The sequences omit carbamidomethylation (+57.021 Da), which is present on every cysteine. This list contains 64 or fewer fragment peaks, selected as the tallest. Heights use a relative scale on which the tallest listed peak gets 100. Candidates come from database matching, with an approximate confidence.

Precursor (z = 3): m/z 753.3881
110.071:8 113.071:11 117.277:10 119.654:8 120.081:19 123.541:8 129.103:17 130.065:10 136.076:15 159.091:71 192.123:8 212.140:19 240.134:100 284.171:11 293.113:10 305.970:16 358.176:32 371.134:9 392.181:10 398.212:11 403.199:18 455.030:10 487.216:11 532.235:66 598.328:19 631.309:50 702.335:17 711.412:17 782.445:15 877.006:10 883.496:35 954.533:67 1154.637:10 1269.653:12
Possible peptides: {"[Delta:H(2)C(2)]-VNYEVATWDSIATALSLNHK": "90%"}
Precursor mass error: +2.0 ppm; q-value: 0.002; From protein: Glutamyl aminopeptidase (ENPEP, Q07075); Taxon: Homo sapiens; Observed mass: 2257.142 Da
Fragment assignments:
110.071 imm. H
129.103 y1-H2O
136.076 imm. Y
159.091 imm. W
212.140 a2
240.134 b2
284.171 y2
293.113 int. YE
392.181 int. YEV
398.212 y3
403.199 b3
532.235 b4
598.328 y5
631.309 b5
702.335 b6
711.412 y6
782.445 y7
883.496 y8
954.533 y9
1154.637 y11

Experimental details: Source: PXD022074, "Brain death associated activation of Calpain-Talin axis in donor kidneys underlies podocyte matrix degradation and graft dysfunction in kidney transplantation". The sample under study is from Homo sapiens. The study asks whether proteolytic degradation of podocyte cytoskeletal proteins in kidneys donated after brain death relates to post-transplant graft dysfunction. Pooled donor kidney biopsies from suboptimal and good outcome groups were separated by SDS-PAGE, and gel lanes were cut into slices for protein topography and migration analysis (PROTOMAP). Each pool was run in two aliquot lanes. Sample details: run type: fraction series; material: kidney cortex biopsy, pooled; fraction: gel slice 06. Digestion enzyme: trypsin. Instrument: Q Exactive HF.